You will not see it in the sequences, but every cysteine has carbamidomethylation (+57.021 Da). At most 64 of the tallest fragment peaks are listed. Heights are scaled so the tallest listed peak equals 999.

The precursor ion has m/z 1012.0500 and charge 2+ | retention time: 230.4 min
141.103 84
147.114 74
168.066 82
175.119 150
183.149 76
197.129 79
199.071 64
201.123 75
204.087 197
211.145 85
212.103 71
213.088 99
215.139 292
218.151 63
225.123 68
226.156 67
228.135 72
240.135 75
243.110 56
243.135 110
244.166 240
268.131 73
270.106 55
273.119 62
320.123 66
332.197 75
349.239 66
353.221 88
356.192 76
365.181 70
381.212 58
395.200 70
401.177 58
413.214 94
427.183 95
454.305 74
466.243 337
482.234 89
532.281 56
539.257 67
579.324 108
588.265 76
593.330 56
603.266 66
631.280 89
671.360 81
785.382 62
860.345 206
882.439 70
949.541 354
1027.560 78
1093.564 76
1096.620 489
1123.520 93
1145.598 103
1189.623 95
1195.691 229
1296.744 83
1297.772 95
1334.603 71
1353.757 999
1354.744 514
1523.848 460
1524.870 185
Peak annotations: y1 at 175.119 | y4 at 466.243 | y5 at 579.324 | y9 at 949.541 | y10 at 1096.620 | y11 at 1195.691 | y12 at 1296.744 | y13 at 1353.757 | y15 at 1523.848 | b3 at 228.135 | b7-H2O at 482.234 | b8-H2O at 539.257 | int(TV) at 201.123 | int(AGSG) at 273.119
Ranking:
1. GVAGSGAGIGTVFGSLIIGYAR | 0.90
Monoisotopic mass: 2022.0898 Da
Mass error: -2.2 ppm
Share of listed intensity explained: 42%

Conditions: Sample from Homo sapiens. Sample details: material: colon mucosa biopsy (sigmoid); clinical group: ulcerative colitis (non-inflamed tissue); method: nanoLC C18, Q Exactive Plus, positive DDA, label-free. Method used for fragmentation: HCD.